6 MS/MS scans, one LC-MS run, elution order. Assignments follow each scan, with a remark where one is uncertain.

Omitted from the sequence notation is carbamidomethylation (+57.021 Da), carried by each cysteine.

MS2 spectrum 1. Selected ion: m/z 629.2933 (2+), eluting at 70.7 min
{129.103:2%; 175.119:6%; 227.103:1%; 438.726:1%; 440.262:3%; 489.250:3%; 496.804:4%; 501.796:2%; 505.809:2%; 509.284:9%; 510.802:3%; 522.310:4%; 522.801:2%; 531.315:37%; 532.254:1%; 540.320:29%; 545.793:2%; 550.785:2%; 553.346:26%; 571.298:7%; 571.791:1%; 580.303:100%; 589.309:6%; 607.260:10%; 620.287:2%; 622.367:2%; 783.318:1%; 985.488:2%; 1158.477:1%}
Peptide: S(ph)LTRS(ph)PPAIR
ID confidence: almost certain
Bonds covered: 5 of 9 | Protein: Serine/arginine repetitive matrix protein 2 (Srrm2, Q8BTI8) | Residues: 2019-2028 | Taxon: Mus musculus
Annotation: 580.303 is prec-H3PO4^2, 553.346 is y5, 607.260 is b5-H3PO4, 175.119 is y1, 496.804 is y9-H3PO4^2, 489.250 is y8^2, 440.262 is b4-H3PO4, 545.793 is y9^2, 622.367 is y6-H3PO4, 985.488 is b9-H3PO4, 620.287 is prec-H2O^2, 438.726 is y7^2

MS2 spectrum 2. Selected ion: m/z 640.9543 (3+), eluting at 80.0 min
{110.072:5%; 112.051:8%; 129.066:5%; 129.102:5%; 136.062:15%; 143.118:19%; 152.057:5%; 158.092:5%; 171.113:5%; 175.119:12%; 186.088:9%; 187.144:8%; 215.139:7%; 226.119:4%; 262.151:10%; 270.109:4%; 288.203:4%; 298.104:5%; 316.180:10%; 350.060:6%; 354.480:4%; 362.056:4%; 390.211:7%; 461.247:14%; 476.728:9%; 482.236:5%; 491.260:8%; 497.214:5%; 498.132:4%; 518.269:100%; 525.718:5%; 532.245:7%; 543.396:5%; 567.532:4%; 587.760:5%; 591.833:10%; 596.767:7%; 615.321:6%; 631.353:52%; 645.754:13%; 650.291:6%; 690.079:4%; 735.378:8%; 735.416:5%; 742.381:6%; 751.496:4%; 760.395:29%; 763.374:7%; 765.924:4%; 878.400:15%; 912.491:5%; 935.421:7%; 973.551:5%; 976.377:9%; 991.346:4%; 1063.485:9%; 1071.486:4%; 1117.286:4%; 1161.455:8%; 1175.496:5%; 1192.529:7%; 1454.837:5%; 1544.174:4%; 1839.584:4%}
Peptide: GLSDHAS(ph)LDGQELGAQSR
ID confidence: more likely than not
Also possible: GLS(ph)DHASLDGQELGAQSR (less likely)
Localization is not certain.
Annotation (top candidate): 518.269 is y5, 631.353 is y6, 760.395 is y7, 143.118 is a2, 878.400 is b9-H3PO4, 461.247 is y4, 645.754 is b12^2, 175.119 is y1, 262.151 is y2, 316.180 is y6^2, 1063.485 is b11-H3PO4, 976.377 is b9, 186.088 is internal-GQ, 1161.455 is b11, 763.374 is b8-H3PO4, 935.421 is b10-H3PO4, 1192.529 is b12-H3PO4, 532.245 is b11-H3PO4^2, 596.767 is b12-H3PO4^2, 390.211 is y3, 650.291 is b7-H3PO4, 742.381 is y7-H2O, 171.113 is b2, 110.072 is imm(H), 158.092 is y1-NH3, 129.066 is internal-GA

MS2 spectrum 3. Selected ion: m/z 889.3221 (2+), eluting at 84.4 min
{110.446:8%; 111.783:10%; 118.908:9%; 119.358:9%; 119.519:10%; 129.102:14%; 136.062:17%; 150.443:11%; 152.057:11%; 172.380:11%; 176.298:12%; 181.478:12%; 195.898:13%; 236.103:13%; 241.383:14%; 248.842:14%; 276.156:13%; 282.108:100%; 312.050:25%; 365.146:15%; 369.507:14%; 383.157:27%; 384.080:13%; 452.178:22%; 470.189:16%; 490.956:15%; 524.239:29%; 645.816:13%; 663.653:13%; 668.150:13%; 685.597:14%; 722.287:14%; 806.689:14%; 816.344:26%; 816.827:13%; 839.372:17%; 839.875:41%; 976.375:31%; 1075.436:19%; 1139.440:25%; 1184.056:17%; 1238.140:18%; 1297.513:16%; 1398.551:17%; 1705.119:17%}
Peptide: S(ph)PDTSAYCYETM(ox)EK
ID confidence: almost certain
Bonds covered: 7 of 13 | Protein: Microtubule-associated protein 1B (Map1b, P14873) | Residues: 2030-2043 | Taxon: Mus musculus
Annotation: 282.108 is b3-H3PO4, 976.375 is y7, 524.239 is y4, 383.157 is b4-H3PO4, 816.344 is y6, 1139.440 is y8, 1075.436 is y8-CH4SO, 1398.551 is y11, 470.189 is b5-H3PO4, 1297.513 is y10, 129.102 is y1-H2O, 276.156 is y2

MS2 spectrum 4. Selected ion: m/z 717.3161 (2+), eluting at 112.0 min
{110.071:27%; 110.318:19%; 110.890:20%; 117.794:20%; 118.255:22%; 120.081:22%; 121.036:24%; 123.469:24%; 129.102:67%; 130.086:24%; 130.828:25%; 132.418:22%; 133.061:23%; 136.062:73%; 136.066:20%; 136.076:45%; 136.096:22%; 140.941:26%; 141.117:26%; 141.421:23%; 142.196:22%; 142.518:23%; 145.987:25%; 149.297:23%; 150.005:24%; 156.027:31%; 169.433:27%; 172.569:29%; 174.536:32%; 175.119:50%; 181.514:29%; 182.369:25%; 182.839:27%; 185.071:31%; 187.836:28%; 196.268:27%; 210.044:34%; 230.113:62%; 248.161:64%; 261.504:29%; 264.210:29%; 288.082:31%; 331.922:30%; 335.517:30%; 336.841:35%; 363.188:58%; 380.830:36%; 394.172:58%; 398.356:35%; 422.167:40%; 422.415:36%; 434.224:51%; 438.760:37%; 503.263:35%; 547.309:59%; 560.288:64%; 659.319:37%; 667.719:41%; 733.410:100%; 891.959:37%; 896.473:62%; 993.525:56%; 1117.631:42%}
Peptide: ESGS(ph)PYSVLADTK
ID confidence: highly likely
Bonds covered: 7 of 12
Annotation: 733.410 is y7, 129.102 is y1-H2O, 560.288 is y11-H3PO4^2, 248.161 is y2, 896.473 is y8, 547.309 is y5, 363.188 is y3, 993.525 is y9, 434.224 is y4, 136.076 is imm(Y), 130.086 is y1-NH3

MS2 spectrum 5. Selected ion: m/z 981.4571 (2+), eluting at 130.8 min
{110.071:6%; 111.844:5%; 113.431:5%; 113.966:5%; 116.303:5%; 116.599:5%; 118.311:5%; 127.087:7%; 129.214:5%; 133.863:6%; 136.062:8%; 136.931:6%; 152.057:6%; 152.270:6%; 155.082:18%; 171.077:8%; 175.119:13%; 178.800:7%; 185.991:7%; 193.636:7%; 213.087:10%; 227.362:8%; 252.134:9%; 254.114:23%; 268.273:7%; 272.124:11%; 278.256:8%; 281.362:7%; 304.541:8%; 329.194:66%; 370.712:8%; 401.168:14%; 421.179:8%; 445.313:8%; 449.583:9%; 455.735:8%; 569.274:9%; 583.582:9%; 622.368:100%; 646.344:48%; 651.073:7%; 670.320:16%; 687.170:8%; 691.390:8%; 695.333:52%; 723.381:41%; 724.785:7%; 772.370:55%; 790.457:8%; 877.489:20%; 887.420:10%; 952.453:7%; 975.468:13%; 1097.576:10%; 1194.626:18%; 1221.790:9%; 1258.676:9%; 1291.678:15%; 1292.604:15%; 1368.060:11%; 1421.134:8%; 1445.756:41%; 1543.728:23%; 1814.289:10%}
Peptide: STTEPGPPGYSVS(ph)PPVPGR
ID confidence: almost certain
Bonds covered: 8 of 18 | Protein: Hepatic and glial cell adhesion molecule (Hepacam, Q640R3) | Residues: 333-351 | Taxon: Mus musculus
Annotation: 622.368 is y6, 329.194 is y3, 772.370 is y15^2, 695.333 is y13^2, 646.344 is y13-H3PO4^2, 1445.756 is y15-H3PO4, 723.381 is y15-H3PO4^2, 1543.728 is y15, 877.489 is y9-H3PO4, 155.082 is internal-PG, 1194.626 is y12-H3PO4, 1292.604 is y12, 1291.678 is y13-H3PO4, 401.168 is b4-H2O, 975.468 is y9, 175.119 is y1, 272.124 is b3-H2O, 1097.576 is y11-H3PO4, 887.420 is y17^2, 569.274 is internal-PGPPGY, 252.134 is internal-PGP, 691.390 is y7-H3PO4, 790.457 is y8-H3PO4, 171.077 is b2-H2O, 127.087 is internal-PG-CO

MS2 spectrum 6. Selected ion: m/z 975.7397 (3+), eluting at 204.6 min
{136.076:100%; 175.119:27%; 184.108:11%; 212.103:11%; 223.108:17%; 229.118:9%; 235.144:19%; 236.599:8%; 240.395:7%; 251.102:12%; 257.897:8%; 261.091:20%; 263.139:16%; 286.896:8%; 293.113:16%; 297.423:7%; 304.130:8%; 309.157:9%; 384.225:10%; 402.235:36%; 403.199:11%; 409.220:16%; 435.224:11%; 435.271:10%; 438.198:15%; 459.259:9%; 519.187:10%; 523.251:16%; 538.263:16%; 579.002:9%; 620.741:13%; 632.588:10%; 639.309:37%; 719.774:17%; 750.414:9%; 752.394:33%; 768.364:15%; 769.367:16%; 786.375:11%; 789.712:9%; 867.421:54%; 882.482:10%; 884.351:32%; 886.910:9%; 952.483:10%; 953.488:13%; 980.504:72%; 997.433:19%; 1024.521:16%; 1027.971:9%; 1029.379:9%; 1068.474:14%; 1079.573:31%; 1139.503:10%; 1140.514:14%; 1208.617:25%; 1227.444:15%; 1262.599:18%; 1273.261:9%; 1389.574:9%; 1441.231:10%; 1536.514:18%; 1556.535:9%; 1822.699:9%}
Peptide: NPPPQDYES(ph)DDESYEVLDLTEYAR
ID confidence: about even
Also possible: NPPPQDYESDDES(ph)YEVLDLTEYAR (less likely); NPPPQDY(ph)ESDDESYEVLDLTEYAR (less likely); NPPPQDYESDDESY(ph)EVLDLTEYAR (less likely)
Localization is not certain.
Protein: FUN14 domain-containing protein 1 (Fundc1, Q9DB70) | Residues: 5-28 | Taxon: Mus musculus
Annotation (top candidate): 136.076 is imm(Y), 980.504 is y8, 867.421 is y7, 639.309 is y5, 752.394 is y6, 1079.573 is y9, 175.119 is y1, 1208.617 is y10, 1536.514 is b13-H2O, 223.108 is internal-SY-CO, 293.113 is internal-YE, 409.220 is y3, 538.263 is y4, 438.198 is internal-PPQD, 251.102 is internal-SY, 184.108 is a2, 212.103 is b2, 229.118 is internal-EV, 309.157 is b3

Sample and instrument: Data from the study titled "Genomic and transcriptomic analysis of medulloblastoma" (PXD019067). Taxon: Mus musculus. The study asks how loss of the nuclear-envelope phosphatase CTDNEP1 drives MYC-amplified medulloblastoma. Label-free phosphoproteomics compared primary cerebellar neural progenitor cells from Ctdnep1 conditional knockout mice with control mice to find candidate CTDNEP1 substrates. Conditions of this sample: material: cerebellar neural progenitor cells (primary culture); extract: phosphopeptides. Enzyme used for proteolysis: trypsin. MS instrument: LTQ Orbitrap Elite.